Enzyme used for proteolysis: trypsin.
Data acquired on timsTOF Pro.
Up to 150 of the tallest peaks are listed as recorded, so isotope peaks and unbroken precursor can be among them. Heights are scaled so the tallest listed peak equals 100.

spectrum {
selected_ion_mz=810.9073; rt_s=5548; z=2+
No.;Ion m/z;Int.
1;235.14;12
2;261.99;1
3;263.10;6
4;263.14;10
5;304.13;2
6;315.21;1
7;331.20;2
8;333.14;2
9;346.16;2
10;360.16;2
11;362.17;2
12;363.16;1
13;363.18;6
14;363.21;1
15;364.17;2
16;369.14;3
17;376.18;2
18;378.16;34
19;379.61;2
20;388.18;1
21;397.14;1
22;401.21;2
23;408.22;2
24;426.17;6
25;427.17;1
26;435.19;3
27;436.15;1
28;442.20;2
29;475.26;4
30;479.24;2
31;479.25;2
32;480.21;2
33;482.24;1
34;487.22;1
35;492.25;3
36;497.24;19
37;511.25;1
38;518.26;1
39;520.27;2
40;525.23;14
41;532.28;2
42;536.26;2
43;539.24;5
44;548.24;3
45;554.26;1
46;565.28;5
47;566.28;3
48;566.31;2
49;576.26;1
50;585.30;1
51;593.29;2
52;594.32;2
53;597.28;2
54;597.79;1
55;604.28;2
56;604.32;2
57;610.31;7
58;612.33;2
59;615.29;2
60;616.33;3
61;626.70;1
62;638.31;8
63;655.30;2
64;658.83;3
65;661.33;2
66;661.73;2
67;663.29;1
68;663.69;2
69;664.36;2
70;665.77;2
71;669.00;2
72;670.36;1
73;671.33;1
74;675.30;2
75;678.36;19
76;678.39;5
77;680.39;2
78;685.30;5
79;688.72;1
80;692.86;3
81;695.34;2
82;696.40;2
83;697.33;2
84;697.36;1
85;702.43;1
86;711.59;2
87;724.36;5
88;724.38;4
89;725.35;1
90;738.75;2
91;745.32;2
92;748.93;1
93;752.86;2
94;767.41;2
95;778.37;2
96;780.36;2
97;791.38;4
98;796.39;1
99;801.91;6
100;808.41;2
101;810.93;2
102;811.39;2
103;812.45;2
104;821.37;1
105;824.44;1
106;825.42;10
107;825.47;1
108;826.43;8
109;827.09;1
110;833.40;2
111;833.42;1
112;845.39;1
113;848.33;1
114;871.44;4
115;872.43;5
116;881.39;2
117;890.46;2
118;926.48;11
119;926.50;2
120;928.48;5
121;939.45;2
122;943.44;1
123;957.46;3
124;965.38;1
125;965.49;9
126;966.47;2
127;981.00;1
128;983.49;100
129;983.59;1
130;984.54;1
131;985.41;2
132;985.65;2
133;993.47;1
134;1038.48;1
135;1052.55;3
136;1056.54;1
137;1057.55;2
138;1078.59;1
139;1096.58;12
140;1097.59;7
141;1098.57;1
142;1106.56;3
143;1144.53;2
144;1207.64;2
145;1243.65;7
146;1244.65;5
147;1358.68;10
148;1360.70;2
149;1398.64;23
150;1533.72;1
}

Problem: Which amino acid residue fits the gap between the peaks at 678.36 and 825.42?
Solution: Observed difference: 147.06. Matching residue: phenylalanine (F). Residue mass: 147.07.

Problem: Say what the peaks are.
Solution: 363.18 y3 +GMR | 678.36 y6 +LTT | 825.42 y7 +F | 926.48 y8 +T | 983.49 y9 +G | 492.25 y9 2+ | 1096.58 y10 +I | 1243.65 y11 +F | 1358.68 y12 +D | 263.14 b2 +VY | 378.16 b3 +D | 525.23 b4 +F | 638.31 b5 +I | 695.34 b6 +G | 796.39 b7 +T | 943.44 b8 +F | 1056.54 b9 +L | 346.16 y3-NH3 | 661.33 y6-NH3 | 808.41 y7-NH3 | 965.49 y9-H2O | 966.47 y9-NH3 | 752.86 y13-NH3 2+ | 360.16 b3-H2O | 778.37 b7-H2O | 235.14 a2 | 497.24 a4 | 801.91 parent-H2O 2+ | 263.10 int(DF) | 826.43 y7 isotope | 1097.59 y10 isotope | 1244.65 y11 isotope

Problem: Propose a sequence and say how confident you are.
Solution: VYDFIGTFLTTGMR
Match probability: 0.99

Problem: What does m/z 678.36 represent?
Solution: The m/z 678.36 peak is y6, meaning the last 6 residues (LTTGMR), charge 1+.

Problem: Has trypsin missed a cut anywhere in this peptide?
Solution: No site was missed.